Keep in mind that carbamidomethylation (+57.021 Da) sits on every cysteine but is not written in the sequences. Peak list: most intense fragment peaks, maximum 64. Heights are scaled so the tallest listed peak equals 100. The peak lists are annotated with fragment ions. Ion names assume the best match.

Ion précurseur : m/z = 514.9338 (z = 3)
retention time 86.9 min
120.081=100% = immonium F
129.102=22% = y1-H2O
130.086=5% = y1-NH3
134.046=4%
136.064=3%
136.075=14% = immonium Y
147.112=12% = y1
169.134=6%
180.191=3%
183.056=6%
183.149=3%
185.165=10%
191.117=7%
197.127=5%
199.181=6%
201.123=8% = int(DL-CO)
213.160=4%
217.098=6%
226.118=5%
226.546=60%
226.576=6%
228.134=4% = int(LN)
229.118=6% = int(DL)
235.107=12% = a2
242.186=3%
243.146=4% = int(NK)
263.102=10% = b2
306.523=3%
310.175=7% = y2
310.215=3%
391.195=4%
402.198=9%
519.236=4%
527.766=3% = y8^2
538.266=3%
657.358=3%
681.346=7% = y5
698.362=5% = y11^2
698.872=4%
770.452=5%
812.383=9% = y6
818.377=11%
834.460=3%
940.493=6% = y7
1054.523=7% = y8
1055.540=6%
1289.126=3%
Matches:
1) FDLLNKMEELYK - 0.99
Theoretical neutral mass: 1541.7800 Da
Mass error: -0.3 ppm
Matched intensity: 55%
Cleavages seen: 8 of 11
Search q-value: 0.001
Organism: Fervidobacterium changbaicum
Measured neutral mass: 1541.780 Da
Order not fixed by the main ion series: E8-L10

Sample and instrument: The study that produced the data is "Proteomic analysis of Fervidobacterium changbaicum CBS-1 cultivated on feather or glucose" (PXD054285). Origin (species): Fervidobacterium changbaicum. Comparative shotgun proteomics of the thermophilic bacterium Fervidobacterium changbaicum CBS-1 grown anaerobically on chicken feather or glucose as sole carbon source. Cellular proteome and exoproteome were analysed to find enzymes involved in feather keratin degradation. Experimental condition: strain: CBS-1; genome: CP026721. Peptides were produced with trypsin as the protease. Tandem mass spectra were obtained on Orbitrap Exploris 480.